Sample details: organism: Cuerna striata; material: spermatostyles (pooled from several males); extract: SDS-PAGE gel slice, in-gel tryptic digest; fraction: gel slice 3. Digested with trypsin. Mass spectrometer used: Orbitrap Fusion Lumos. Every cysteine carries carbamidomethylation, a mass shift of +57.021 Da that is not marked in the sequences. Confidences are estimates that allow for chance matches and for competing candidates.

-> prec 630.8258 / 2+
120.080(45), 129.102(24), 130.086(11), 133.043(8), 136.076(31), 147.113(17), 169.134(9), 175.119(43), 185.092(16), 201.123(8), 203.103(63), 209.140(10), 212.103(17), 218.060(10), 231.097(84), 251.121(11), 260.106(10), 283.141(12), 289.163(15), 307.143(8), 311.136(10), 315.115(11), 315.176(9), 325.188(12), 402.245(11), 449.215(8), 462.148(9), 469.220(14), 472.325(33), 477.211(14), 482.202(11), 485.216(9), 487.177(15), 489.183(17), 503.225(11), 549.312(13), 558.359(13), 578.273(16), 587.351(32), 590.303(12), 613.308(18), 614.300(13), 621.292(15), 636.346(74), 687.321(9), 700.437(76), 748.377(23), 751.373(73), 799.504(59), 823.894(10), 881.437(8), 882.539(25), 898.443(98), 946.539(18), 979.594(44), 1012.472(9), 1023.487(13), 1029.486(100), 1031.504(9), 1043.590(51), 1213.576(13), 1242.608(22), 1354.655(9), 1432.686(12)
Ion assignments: 133.04 (a1); 175.12 (y1); 218.06 (b2); 315.12 (b3); 462.15 (b4); 472.33 (y4); 587.35 (y5); 700.44 (y6); 799.50 (y7); 882.54 (y8-CH4SO); 946.54 (y8); 979.59 (y9-CH4SO); 1043.59 (y9)
Possible sequences:
#1 CGPM(ox)VLDALIR, 0.99
Modifications: oxidation on M4
Chemical formula: C53H93N15O16S2
Precursor error: +0.3 ppm
Matched intensity: 27%
Bond coverage: 7 of 10
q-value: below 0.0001